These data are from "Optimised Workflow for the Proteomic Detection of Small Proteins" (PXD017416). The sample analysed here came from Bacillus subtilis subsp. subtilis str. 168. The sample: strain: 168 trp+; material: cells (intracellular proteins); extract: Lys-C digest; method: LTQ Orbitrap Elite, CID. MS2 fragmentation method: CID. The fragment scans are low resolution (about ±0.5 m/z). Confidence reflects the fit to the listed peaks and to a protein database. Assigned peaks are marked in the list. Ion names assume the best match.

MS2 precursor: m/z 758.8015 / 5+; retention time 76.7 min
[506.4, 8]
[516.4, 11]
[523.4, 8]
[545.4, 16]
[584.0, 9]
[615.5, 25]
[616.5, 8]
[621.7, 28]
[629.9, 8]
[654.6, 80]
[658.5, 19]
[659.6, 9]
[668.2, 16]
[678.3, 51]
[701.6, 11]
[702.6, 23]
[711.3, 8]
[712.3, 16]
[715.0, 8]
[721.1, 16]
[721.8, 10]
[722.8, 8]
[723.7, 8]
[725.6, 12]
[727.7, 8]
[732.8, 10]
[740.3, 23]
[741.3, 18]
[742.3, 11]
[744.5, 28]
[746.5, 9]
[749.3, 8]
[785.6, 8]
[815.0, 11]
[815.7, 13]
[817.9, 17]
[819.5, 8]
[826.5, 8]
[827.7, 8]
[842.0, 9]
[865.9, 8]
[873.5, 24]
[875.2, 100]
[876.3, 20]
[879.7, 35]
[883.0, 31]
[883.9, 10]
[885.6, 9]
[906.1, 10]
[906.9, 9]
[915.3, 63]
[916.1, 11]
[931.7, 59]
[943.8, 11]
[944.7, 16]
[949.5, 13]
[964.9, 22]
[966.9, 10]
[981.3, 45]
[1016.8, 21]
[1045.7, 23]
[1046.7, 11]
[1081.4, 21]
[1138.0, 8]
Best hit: no peptide assigned